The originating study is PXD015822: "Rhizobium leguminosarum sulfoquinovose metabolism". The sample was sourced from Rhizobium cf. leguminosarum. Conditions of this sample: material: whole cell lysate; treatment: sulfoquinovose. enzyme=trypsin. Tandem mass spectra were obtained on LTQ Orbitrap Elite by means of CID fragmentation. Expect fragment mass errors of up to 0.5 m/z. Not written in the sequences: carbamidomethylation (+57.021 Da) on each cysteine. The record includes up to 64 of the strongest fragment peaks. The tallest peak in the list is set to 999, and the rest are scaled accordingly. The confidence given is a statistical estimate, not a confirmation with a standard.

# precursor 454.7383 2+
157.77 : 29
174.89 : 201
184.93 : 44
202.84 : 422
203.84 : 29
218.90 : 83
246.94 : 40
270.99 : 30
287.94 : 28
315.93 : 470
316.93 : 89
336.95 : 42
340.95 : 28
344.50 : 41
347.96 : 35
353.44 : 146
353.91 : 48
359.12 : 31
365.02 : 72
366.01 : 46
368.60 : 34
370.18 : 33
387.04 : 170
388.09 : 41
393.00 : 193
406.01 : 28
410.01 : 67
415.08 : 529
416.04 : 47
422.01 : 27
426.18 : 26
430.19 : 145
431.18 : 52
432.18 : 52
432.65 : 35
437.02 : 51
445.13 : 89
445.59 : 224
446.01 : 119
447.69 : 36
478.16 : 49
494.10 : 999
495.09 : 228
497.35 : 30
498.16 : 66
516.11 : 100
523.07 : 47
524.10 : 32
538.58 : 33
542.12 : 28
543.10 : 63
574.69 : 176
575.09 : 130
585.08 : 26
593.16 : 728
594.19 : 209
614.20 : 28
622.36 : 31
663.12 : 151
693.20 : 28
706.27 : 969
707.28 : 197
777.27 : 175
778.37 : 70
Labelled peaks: {"y3": 393.00, "y4": 494.10, "y5": 593.16, "y6": 706.27, "y7": 777.27, "b2": 202.84, "b3": 315.93, "b4": 415.08, "b5": 516.11, "b2-H2O": 184.93, "b5-H2O": 498.16, "b6-H2O": 585.08, "a2 or y1": 174.89, "y5-H2O or a6": 575.09, "precursor-H2O^2+": 445.59, "b4 isotope": 416.04, "y4 isotope": 495.09, "y5 isotope": 594.19, "y6 isotope": 707.28, "y7 isotope": 778.37}
Sequences that fit:
#1 MALVTSMR - very high
Molecular formula: C37H69N11O11S2
Theoretical neutral mass: 907.4619 Da
Precursor error: +0.1 ppm
Intensity explained: 71%
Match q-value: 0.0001
Precursor neutral mass: 907.462 Da